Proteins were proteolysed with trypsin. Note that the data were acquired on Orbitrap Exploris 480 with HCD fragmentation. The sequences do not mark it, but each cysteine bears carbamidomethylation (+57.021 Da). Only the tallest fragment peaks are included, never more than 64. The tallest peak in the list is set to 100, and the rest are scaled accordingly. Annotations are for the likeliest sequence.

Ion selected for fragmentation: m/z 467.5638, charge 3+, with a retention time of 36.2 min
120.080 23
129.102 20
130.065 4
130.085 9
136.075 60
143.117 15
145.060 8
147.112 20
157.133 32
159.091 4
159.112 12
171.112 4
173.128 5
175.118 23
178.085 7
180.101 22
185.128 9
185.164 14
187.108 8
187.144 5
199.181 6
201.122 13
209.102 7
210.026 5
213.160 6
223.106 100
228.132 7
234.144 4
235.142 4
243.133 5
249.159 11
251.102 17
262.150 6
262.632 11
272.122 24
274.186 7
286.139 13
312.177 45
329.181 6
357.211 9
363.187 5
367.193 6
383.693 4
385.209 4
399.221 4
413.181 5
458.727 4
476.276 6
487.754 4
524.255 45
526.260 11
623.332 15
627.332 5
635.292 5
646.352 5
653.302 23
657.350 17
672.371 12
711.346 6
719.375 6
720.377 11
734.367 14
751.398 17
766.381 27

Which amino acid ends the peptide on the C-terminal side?
Arginine (R)

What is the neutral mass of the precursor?
1399.670 Da, obtained as 3 × (m/z − 1.00728).

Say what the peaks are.
136.075 -> imm(Y); 175.118 -> y1; 223.106 -> a2; 243.133 -> int(LE); 251.102 -> b2; 262.632 -> y4^2; 272.122 -> int(VGD); 286.139 -> int(GDI); 312.177 -> y2; 383.693 -> y6^2; 385.209 -> int(VGDI); 399.221 -> int(GDIL); 524.255 -> y4; 526.260 -> y9^2; 653.302 -> y5; 766.381 -> y6

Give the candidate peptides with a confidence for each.
  SYVGDILEPDHR, 99%

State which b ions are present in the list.
b2.

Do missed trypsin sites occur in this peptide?
No.

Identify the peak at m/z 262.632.
Peak at m/z 262.632, assigned y4^2: the last 4 residues (PDHR), charge 2+.

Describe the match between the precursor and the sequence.
The m/z calculates to 467.5650, so the error is -2.6 ppm.